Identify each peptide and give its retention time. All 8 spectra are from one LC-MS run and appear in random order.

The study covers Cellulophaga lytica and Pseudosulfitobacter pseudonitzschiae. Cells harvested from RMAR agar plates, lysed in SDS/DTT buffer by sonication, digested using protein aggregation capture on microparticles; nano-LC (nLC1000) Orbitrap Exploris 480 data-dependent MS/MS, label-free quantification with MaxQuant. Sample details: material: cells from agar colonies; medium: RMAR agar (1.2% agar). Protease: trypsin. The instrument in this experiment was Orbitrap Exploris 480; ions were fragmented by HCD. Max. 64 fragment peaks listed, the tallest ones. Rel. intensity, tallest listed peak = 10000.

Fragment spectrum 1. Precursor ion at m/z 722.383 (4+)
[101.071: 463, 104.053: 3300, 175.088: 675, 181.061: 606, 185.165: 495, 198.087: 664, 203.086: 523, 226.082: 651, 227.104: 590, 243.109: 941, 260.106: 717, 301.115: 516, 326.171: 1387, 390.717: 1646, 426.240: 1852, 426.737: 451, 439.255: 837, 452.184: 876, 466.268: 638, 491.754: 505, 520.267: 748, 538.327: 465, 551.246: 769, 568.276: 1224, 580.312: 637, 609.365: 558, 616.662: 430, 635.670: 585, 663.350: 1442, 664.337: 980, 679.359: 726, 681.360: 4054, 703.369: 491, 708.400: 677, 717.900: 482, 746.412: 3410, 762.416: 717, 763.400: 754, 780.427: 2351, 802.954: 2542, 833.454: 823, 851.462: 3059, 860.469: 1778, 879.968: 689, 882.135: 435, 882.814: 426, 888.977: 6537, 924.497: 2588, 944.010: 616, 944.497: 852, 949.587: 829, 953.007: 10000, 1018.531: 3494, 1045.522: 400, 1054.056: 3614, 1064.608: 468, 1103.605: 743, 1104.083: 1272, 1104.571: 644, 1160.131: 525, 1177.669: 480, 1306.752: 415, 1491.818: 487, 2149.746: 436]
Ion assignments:
ion	m/z
y4	466.268
y5	580.312
y6	708.400
y8	949.587
y9	1064.608
y11	1306.752
y12(2+)	717.900
y13	1491.818
y13(2+)	746.412
y14(2+)	802.954
y15(2+)	860.469
y16(2+)	888.977
y17(2+)	924.497
y17(3+)	616.662
y18(2+)	953.007
y18(3+)	635.670
y19(2+)	1018.531
y19(3+)	679.359
y20(2+)	1054.056
y22(2+)	1160.131
y25(3+)	882.135
b2	243.109
b5	568.276
b6	681.360
b7	780.427
b8	851.462
y16-H2O(2+)	879.968
y18-H2O(2+)	944.010
y18-NH3(2+)	944.497
y20-NH3(2+)	1045.522
b2-NH3	226.082
b4-NH3	452.184
b5-NH3	551.246
b6-H2O	663.350
b6-NH3	664.337
b7-H2O	762.416
b7-NH3	763.400
b8-H2O	833.454
a1	101.071
int(AM-CO)	175.088
int(AM)	203.086
int(PE)	227.104
int(AMG)	260.106
int(GAGD)	301.115
int(PEV)	326.171
int(PEVL)	439.255
int(PEVLV)	538.327
int(PEVLVA)	609.365
imm(M)	104.053
Peptide call: QNPEVLVAMGAGDIGQEIDKIKNAFTK, 99%
Recorded at 53.9 min

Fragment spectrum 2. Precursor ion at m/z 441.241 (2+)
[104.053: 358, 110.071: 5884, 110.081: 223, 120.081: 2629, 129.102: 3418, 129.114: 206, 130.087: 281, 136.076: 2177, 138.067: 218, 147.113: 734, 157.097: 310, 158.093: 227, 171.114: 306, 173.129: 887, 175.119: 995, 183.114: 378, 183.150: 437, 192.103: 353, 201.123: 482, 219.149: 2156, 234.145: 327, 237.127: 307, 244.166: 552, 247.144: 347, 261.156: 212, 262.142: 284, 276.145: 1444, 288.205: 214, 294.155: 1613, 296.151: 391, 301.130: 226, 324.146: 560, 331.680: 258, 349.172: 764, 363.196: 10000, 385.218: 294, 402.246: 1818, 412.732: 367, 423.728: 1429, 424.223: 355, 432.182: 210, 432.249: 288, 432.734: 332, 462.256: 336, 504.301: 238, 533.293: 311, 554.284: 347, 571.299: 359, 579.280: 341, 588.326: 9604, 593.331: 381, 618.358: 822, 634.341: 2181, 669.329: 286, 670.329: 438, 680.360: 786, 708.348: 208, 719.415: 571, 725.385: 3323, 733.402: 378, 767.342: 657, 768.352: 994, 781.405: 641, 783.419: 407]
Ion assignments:
ion	m/z
y1	175.119
y2	288.205
y3	402.246
y4	588.326
y5	725.385
y5(2+)	363.196
y6(2+)	412.732
b2	157.097
b3	294.155
y1-NH3	158.093
y3-NH3	385.218
y4-NH3	571.299
b3-H2O	276.145
a2	129.102
int(HW-CO)	296.151
int(WN)	301.130
int(HW)	324.146
imm(H)	110.071
imm(R)	129.114
Peptide call: GVHWNIR, 99%
Recorded at 19.8 min

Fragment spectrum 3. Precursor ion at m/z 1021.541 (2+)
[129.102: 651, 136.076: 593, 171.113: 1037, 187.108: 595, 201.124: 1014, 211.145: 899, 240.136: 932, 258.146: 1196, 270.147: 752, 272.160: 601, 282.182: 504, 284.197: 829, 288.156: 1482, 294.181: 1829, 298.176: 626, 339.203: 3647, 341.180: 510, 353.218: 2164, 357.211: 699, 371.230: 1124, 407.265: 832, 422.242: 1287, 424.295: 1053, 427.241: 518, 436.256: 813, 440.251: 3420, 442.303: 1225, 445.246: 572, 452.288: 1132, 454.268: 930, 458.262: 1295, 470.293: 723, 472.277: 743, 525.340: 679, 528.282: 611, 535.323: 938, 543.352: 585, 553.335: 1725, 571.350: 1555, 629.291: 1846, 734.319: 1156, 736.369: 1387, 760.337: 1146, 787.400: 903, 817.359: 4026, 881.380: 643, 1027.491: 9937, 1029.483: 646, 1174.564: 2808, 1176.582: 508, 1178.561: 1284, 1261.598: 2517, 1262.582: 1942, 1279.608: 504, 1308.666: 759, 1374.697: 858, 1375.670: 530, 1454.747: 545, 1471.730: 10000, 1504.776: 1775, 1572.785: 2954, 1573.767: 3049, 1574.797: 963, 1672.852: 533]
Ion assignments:
ion	m/z
y2	294.181
y5	629.291
y6	760.337
y7	817.359
y9	1027.491
y10	1174.564
y11	1261.598
y12	1374.697
y13	1471.730
y13(2+)	736.369
y14	1572.785
b2	171.113
b3	284.197
b4	371.230
b5	470.293
b6	571.350
y1-H2O	129.102
b4-H2O	353.218
b5-H2O	452.288
b6-H2O	553.335
a5	442.303
a6	543.352
int(SV)	187.108
int(LS)	201.124
int(PL)	211.145
int(GLS-H2O)	240.136
int(GLS)	258.146
int(SVT-H2O)	270.147
int(SVT)	288.156
int(VTP)	298.176
int(PLSF)	445.246
imm(Y)	136.076
Peptide call: LGLSVTPLSFPIGMGYDFK, 99%
Recorded at 51.2 min

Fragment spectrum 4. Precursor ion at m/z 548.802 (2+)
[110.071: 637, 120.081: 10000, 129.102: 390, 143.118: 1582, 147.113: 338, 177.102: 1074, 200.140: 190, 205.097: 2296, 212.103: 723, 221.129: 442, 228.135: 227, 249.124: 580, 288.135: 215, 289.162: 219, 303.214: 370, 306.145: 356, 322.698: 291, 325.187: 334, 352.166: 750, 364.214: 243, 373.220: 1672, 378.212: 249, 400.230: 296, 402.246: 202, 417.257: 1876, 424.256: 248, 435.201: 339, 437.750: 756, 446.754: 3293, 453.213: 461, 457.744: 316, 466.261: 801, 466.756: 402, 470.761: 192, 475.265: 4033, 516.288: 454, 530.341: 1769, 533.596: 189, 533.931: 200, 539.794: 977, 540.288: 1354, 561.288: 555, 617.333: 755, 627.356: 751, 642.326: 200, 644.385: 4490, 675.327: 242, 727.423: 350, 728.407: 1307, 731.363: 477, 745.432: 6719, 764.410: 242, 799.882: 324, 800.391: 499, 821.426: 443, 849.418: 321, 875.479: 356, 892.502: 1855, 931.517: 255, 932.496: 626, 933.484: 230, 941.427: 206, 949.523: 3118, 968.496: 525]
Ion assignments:
ion	m/z
y1	147.113
y2	303.214
y3	417.257
y4	530.341
y5	644.385
y5(2+)	322.698
y6	745.432
y6(2+)	373.220
y7	892.502
y7(2+)	446.754
y8	949.523
y8(2+)	475.265
b2	205.097
b3	352.166
b4	453.213
y1-H2O	129.102
y3-NH3	400.230
y5-NH3	627.356
y6-H2O	727.423
y6-NH3	728.407
y6-H2O(2+)	364.214
y7-NH3	875.479
y7-H2O(2+)	437.750
y8-H2O	931.517
y8-NH3	932.496
y8-H2O(2+)	466.261
y8-NH3(2+)	466.756
b4-H2O	435.201
a2	177.102
precursor-H2O(2+)	539.794
precursor-NH3(2+)	540.288
int(NI-CO)	200.140
int(FT-CO)	221.129
int(NI)	228.135
int(FT)	249.124
int(GFT-H2O)	288.135
int(GFT)	306.145
imm(F)	120.081
Peptide call: FGFTNINRK, 99%
Recorded at 21.0 min

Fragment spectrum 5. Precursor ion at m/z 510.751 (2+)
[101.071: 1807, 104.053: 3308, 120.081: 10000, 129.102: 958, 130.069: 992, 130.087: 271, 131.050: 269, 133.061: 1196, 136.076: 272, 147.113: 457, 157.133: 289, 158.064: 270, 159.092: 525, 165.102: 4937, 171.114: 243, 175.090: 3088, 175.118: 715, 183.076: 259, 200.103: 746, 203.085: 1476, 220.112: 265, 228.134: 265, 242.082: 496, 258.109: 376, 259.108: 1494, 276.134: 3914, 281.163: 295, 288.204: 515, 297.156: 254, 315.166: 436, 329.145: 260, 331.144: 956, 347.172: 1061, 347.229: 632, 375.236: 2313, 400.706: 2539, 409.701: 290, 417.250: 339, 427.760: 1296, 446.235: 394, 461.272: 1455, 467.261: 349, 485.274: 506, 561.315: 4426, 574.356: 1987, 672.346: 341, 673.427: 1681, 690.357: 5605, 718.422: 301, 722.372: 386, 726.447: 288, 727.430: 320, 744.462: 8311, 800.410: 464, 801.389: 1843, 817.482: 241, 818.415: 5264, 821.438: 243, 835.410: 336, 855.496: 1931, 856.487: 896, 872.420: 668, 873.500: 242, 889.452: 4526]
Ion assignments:
ion	m/z
y1	175.118
y2	288.204
y3	375.236
y4	561.315
y4(2+)	281.163
y5	690.357
y6	818.415
y7	889.452
b2	203.085
b3	331.144
y5-H2O	672.346
y6-H2O	800.410
y6-NH3	801.389
y6-H2O(2+)	400.706
y7-NH3	872.420
a2	175.090
int(AQ)	200.103
int(QE)	258.109
int(AQE)	329.145
imm(Q)	101.071
imm(M)	104.053
imm(W)	159.092
Peptide call: MAQEWSLR, 99%
Probable second peptide in the scan: FQAVINSLK (2+), giving y1 147.113, b2 276.134, b3 347.172, y3 347.229, y4 461.272, y5 574.356, y6 673.427, y7 744.462
Recorded at 26.3 min

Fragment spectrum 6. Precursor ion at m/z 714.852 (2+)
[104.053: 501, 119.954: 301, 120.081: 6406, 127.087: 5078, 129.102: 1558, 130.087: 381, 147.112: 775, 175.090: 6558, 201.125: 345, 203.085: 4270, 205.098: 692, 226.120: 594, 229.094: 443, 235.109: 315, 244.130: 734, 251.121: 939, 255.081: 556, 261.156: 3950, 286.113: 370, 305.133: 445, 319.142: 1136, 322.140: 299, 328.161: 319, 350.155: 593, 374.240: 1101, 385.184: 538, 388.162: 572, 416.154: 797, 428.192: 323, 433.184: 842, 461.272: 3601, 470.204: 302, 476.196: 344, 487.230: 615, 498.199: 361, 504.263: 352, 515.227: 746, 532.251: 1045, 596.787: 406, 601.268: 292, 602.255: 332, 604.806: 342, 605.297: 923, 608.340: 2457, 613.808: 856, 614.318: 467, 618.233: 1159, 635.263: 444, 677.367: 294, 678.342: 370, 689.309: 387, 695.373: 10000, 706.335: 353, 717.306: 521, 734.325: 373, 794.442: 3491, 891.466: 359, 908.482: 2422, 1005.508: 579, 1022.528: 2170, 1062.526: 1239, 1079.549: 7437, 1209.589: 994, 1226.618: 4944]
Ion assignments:
ion	m/z
y1	147.112
y2	261.156
y3	374.240
y4	461.272
y5	608.340
y6	695.373
y7	794.442
y8	908.482
y9	1022.528
y10	1079.549
y11	1226.618
y11(2+)	613.808
b2	203.085
b3	350.155
b6	635.263
b7	734.325
y1-H2O	129.102
y1-NH3	130.087
y2-NH3	244.130
y6-H2O	677.367
y6-NH3	678.342
y8-NH3	891.466
y9-NH3	1005.508
y10-NH3	1062.526
y11-NH3	1209.589
y11-H2O(2+)	604.806
y11-NH3(2+)	605.297
b6-NH3	618.233
b7-NH3	717.306
a2	175.090
precursor-NH3(2+)	706.335
int(SI)	201.125
int(FG)	205.098
int(NN)	229.094
int(SF)	235.109
int(GNN)	286.113
int(FGN)	319.142
int(SFS)	322.140
int(NNV)	328.161
int(GNNV)	385.184
int(FGNN)	433.184
imm(M)	104.053
imm(F)	120.081
Peptide call: AMFGNNVSFSINK, 99%
Recorded at 31.8 min

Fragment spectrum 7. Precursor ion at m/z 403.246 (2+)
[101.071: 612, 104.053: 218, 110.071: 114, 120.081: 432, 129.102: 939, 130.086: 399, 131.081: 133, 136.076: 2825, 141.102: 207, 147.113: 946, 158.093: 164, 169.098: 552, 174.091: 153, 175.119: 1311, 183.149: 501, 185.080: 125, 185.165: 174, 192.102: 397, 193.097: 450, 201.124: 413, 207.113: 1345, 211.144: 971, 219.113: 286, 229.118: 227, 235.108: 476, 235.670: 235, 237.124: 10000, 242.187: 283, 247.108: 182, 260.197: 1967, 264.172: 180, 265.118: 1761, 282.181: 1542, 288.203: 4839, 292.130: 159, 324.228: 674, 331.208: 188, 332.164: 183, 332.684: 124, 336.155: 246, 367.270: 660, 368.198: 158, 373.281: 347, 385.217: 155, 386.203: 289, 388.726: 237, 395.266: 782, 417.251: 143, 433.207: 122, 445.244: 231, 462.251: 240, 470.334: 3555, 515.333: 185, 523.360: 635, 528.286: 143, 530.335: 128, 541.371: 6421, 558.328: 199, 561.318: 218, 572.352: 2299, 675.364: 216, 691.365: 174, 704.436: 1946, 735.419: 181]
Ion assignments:
ion	m/z
y1	147.113
y2	260.197
y3	373.281
y4	470.334
y4(2+)	235.670
y5	541.371
y6	704.436
b2	265.118
b3	336.155
b4	433.207
y1-H2O	129.102
y1-NH3	130.086
y2-H2O	242.187
b2-H2O	247.108
b5-H2O	528.286
a2	237.124
int(AP-CO)	141.102
int(AP)	169.098
int(PI-CO)	183.149
int(YA-CO)	207.113
int(PI)	211.144
int(YA)	235.108
int(API)	282.181
int(PII)	324.228
int(APII)	395.266
int(YAPI)	445.244
imm(Y)	136.076
Peptide call: TYAPIIK, 99%
Recorded at 20.5 min

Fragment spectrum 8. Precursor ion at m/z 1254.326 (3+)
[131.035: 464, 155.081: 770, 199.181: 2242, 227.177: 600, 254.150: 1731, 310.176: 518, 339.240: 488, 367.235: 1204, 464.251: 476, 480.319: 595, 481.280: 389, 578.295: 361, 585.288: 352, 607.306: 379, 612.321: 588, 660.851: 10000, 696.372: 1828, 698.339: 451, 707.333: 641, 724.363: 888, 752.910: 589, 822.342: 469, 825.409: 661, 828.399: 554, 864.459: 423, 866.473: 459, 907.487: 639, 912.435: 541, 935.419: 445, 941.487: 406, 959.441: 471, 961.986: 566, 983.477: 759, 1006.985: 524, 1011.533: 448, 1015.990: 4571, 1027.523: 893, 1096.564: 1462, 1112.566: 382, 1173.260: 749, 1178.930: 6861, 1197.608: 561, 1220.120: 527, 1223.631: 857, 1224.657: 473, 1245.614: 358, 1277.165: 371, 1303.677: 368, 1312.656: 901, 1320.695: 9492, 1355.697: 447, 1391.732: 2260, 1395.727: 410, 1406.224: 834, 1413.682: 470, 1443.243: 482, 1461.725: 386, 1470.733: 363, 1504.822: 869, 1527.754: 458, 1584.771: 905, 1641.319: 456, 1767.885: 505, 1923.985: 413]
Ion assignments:
ion	m/z
y2	310.176
y5	607.306
y7	864.459
y8	1027.523
y10	1223.631
y10(2+)	612.321
y11	1320.695
y11(2+)	660.851
y12	1391.732
y12(2+)	696.372
y13	1504.822
y13(2+)	752.910
y15(2+)	866.473
y21(2+)	1220.120
y24(2+)	1355.697
y25(2+)	1406.224
y26(2+)	1470.733
y27(2+)	1527.754
y28(2+)	1584.771
y29(2+)	1641.319
y32(2+)	1767.885
y32(3+)	1178.930
b2	227.177
b5	480.319
y11-NH3	1303.677
y26-H2O(2+)	1461.725
a2	199.181
int(PG)	155.081
int(PGV)	254.150
int(IPGV)	367.235
int(PGVLN)	481.280
Peptide call: LIPGVLNNETSALTDTFQDNLLAPPVYTRPAEYK, 99%
Probable second peptide in the scan: VAEGDLPETAELNNILGQAYAYR (2+), giving b6 585.288, y7 828.399, b9 912.435, y8 941.487
Recorded at 45.7 min